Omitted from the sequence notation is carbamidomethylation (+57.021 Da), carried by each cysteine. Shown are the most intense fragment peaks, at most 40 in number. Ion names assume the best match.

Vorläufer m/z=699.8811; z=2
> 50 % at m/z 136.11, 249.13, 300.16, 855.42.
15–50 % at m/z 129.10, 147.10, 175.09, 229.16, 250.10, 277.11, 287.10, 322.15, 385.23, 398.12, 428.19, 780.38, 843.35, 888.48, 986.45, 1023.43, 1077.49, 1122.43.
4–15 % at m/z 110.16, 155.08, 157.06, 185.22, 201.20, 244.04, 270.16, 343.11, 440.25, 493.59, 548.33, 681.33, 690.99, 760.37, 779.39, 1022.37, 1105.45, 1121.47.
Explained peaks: 175.09 y1, 855.42 y7, 428.19 y7^2, 986.45 y8, 229.16 b2, 300.16 b3, 157.06 y1-H2O, 201.20 a2, 385.23 a4, 690.99 p-H2O^2, 110.16 Imm-H, 136.11 Imm-Y
Candidate: LDAIMPAHVIYR
Posterior probability: 0.80
Other possibilities: YLYVGVRPEFR [0.10]
More than one peptide fits the precursor and some of the fragments.

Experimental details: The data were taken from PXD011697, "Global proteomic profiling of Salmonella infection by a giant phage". Taxonomy: Salmonella phage SPN3US. enzyme=trypsin. Recorded on Orbitrap Fusion Lumos. Low-resolution MS/MS; allow 0.5 m/z on fragment masses.